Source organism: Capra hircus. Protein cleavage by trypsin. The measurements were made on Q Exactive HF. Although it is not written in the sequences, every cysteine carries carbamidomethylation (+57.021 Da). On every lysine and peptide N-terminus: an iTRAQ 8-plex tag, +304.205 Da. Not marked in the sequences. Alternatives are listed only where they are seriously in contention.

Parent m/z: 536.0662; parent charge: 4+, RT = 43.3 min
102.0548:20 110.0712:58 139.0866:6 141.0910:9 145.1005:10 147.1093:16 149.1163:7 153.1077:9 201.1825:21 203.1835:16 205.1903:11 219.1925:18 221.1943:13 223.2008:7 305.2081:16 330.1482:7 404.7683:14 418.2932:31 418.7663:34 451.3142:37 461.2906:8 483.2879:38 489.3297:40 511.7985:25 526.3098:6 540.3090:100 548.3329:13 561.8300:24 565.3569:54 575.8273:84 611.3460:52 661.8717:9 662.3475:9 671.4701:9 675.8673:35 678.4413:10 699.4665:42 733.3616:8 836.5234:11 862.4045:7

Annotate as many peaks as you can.
451.3142 y1 +K | 565.3569 y2 +N | 678.4413 y3 +L | 418.2932 b1 +L | 489.3297 b2 +A | 699.4665 b4 +PL | 836.5234 b5 +H | 418.7663 b5++ | 483.2879 b6++ +E | 511.7985 b7++ +G | 540.3090 b8++ +G | 575.8273 b9++ +A | 611.3460 b10++ +A | 675.8673 b11++ +E | 548.3329 y2-NH3 | 671.4701 a4 | 102.0548 immonium E | 110.0712 immonium H

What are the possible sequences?
  LAPLHEGGAAELLNK, probability 0.99